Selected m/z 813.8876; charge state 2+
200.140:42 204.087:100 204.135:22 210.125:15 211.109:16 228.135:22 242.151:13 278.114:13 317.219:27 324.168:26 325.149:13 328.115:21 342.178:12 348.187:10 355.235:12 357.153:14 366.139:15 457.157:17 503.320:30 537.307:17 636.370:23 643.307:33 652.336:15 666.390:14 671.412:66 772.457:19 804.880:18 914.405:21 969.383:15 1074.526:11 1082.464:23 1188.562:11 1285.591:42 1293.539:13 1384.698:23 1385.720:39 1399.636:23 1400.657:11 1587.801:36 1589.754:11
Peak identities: 204.135 [y2 +GK], 317.219 [y3 +I], 503.320 [y4 +K[Carboxymethyl]], 666.390 [y5 +Y], 1188.562 [y9], 1285.591 [y10 +P], 643.307 [y10++], 1399.636 [y11 +N], 228.135 [b2 +QV], 342.178 [b3 +N], 210.125 [b2-H2O], 211.109 [b2-NH3], 324.168 [b3-H2O], 325.149 [b3-NH3], 1293.539 [b10-NH3], 200.140 [a2], 804.880 [p-H2O++], 328.115 [int(PDD)], 457.157 [int(PDDE)]
Peptide call: QVNPDDEYYK[Carboxymethyl]IGK
Estimated confidence: 75%
Neutral mass: 1625.761 Da

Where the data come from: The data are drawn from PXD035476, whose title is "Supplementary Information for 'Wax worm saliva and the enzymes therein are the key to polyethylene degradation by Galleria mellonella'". The sample is from Galleria mellonella. Enzyme: trypsin. The instrument was Q Exactive HF.